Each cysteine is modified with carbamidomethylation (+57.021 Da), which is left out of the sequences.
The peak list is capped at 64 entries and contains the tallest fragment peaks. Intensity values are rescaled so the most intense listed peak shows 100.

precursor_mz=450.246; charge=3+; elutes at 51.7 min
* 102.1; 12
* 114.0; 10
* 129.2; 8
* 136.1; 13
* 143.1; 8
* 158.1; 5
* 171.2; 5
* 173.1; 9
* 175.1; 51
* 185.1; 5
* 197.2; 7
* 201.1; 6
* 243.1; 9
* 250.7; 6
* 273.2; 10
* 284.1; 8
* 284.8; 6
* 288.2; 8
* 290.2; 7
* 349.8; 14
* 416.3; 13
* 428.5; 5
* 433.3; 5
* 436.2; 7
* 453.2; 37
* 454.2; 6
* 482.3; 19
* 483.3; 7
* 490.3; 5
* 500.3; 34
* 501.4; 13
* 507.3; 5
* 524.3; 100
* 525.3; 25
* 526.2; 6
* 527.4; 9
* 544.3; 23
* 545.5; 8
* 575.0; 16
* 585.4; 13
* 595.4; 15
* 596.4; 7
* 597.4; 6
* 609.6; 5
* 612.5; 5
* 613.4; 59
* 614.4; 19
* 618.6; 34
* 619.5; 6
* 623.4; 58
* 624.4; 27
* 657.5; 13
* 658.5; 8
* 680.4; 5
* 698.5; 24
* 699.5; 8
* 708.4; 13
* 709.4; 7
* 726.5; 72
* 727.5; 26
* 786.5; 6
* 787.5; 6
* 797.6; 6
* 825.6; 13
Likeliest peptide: EVRDILVAYDR
Est. probability: 0.99
Modifications: none; Formula: C59H97N17O19; Monoisotopic mass: 1347.7147 Da; Cleavages seen: 7 of 10; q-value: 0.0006; From protein: Ribosomal protein RPS16 (RPS16, A0A125YT03); Position in protein: 172-182; Organism: Toxoplasma gondii; Measured neutral mass: 1347.716 Da; Order not fixed by the main ion series: E1-D4
Fragment matches: 524.3 y4 | 726.5 b6 | 613.4 b5 | 623.4 y5 | 175.1 y1 | 453.2 y3 | 500.3 b4 | 624.4 y5 isotope | 727.5 b6 isotope | 525.3 y4 isotope | 614.4 b5 isotope | 482.3 b4-18 | 595.4 b5-18 | 416.3 y7-18^2+ | 708.4 b6-18 | 501.4 b4 isotope | 825.6 b7 | 136.1 imm(Y) | 102.1 a1 | 273.2 y2-17 | 290.2 y2 | 454.2 y3 isotope | 250.7 b4^2+ | 201.1 a2 | 507.3 y4-17

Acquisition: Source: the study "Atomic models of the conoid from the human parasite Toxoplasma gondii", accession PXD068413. Sampled organism(s): Toxoplasma gondii. Digestion protease: trypsin. For these measurements the instrument was Orbitrap Eclipse. The fragment scans are low resolution (about ±0.5 m/z).